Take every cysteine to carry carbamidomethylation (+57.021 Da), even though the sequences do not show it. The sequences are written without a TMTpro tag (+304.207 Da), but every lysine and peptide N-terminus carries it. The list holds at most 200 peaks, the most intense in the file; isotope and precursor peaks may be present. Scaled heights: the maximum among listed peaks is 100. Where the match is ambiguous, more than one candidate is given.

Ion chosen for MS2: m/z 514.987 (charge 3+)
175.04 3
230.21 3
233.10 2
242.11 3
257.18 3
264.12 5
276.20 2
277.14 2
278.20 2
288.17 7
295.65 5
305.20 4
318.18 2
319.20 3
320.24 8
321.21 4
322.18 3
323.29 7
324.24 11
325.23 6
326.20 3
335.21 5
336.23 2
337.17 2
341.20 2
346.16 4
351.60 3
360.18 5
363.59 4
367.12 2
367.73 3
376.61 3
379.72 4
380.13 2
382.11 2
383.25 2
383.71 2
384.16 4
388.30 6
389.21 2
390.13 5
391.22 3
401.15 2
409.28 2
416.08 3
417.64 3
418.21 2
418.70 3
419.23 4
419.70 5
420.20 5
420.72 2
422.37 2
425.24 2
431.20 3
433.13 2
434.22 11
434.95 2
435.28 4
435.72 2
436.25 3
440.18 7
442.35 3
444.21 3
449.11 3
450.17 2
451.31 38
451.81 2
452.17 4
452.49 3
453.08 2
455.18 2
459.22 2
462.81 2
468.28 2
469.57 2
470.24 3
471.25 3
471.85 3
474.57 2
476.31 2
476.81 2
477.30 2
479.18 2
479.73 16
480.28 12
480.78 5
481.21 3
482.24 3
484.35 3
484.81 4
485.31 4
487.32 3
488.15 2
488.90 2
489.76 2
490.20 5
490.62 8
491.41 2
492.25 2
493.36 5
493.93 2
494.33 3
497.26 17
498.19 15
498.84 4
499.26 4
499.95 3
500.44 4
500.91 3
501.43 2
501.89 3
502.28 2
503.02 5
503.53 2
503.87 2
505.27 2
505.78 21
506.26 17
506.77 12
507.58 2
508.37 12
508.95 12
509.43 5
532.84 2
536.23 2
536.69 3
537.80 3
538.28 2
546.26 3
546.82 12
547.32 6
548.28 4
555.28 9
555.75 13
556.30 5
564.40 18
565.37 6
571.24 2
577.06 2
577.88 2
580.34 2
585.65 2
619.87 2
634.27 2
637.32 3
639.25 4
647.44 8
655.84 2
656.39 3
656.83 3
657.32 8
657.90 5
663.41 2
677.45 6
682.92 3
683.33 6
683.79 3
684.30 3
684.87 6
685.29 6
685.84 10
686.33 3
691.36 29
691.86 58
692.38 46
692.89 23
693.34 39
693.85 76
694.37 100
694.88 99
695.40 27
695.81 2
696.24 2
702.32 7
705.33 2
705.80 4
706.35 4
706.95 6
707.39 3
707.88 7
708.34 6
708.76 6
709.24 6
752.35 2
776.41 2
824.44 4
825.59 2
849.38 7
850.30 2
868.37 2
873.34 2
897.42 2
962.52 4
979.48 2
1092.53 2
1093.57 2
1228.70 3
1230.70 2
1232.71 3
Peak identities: 451.31 -> y1, 508.95 -> precursor-18^3, 555.75 -> y6^2, 564.40 -> y2, 565.37 -> y2+i, 677.45 -> y3, 691.36 -> a3
Best match: EREFLLK (prob. 80%); alternatively EREFLIK (prob. 5%)
Measured neutral mass: 1541.939 Da

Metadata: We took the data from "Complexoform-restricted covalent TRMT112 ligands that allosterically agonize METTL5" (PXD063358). The sample originates from Homo sapiens. Conditions of this sample: strain: Ramos; material: cells; extract: streptavidin enrichment of probe-labelled proteins (protein-directed ABPP); method: TMT multiplex, MS3, Orbitrap; multiplexed conditions: DMSO or competitors FWG-1A, FWG-1B, FWG-2A, FWG-2B (50 µM, 3 h) followed by alkyne probes FWG-3A, FWG-3B, FWG-4A, FWG-4B (10 µM, 1 h); fraction: 07. Proteolysis: trypsin. Frag. method: CID. Fragment tolerance: 0.5 m/z.